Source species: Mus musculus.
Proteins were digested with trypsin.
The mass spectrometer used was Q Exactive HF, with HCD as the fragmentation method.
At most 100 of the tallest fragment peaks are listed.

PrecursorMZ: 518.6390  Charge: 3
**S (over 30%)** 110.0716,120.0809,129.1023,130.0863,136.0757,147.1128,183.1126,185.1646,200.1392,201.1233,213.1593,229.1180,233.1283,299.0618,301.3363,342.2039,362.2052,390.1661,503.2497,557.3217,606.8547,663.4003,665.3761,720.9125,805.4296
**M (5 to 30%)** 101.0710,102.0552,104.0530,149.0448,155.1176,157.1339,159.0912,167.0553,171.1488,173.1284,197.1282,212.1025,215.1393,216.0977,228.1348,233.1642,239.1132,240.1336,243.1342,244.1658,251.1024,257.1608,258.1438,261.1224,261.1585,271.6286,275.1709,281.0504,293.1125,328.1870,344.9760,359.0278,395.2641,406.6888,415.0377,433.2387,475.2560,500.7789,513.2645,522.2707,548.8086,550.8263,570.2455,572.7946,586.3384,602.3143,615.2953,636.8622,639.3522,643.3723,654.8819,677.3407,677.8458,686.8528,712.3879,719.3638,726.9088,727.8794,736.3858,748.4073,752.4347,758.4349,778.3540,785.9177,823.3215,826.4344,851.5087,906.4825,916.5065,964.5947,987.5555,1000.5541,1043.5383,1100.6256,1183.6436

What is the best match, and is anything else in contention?
LDLVISRNPLASQK
ID confidence: 99%

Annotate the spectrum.
101.0710	Imm-Q
129.1023	y1-H2O
130.0863	y1-NH3
147.1128	y1
201.1233	a2
229.1180	b2
257.1608	y2-H2O
258.1438	y2-NH3
275.1709	y2
328.1870	internal-DLV
342.2039	b3
362.2052	y3
433.2387	y4
500.7789	y9^2
548.8086	y10-NH3^2
557.3217	y10^2
606.8547	y11^2
643.3723	y6
654.8819	y12-NH3^2
663.4003	y12^2
720.9125	y13^2
1000.5541	y9

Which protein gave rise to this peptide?
Glutamate receptor-interacting protein 1 (Grip1, Q925T6), residues 1077 to 1090.

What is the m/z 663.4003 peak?
For m/z 663.4003, the assignment is y12^2: the last 12 residues (LVISRNPLASQK), charge 2+.